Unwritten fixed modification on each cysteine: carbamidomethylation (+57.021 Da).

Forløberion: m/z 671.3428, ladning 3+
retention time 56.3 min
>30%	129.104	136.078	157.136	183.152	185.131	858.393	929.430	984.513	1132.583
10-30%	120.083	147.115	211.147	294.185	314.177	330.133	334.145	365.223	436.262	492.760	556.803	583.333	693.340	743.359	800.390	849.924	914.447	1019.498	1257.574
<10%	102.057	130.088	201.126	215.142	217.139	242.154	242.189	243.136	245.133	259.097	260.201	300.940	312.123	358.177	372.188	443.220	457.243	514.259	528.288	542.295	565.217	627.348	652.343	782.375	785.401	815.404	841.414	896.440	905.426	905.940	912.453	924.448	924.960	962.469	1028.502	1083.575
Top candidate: ALEEALKNDVADCFAAFK
Estimated confidence: confident, 99%
Modifications: only the fixed ones
Formula: C89H138N22O29S
Calculated mass: 2010.9721 Da
Error: +17.1 ppm
Explained intensity: 68%
Backbone bonds with an ion: 15 of 17
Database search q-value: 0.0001
From protein: MarR family transcriptional regulator (BTBSAS_110052, A0A1D2KYV2)
Residues: 99-116
Protein's organism: Brochothrix thermosphacta
Explained peaks:
  157.14 a2
  185.13 b2
  929.43 y8
  984.51 b9
  129.10 y1-H2O
  858.39 y7
  120.08 imm F
  147.12 y1
  743.36 y6
  914.45 y16 2+
  294.19 y2
  365.22 y3
  583.33 y5
  1257.57 y11
  436.26 y4
  492.76 b9 2+
  330.13 int EEA
  849.92 y15 2+
  314.18 b3
  693.34 y12 2+
  130.09 y1-NH3
  514.26 b5
  443.22 b4
  372.19 y6 2+
  905.94 y16-NH3 2+
  785.40 y14 2+
  102.06 imm E
  243.14 int LE
  259.10 int EE
  215.14 int LE-CO
  841.41 y15-NH3 2+
  627.35 b6
  1028.50 y9
  242.19 int LK
  358.18 int KND
  542.30 b10 2+
  312.12 int EEA-H2O
  1083.58 b10
  962.47 y17-NH3 2+
  924.45 b17-H2O 2+

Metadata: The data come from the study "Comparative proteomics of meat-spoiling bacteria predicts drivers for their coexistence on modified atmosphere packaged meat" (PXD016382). The sample: material: bacterial cells; medium: meat simulation medium; time: exponential growth phase. Protease for the digest: trypsin. Setup: Q Exactive HF-X, HCD.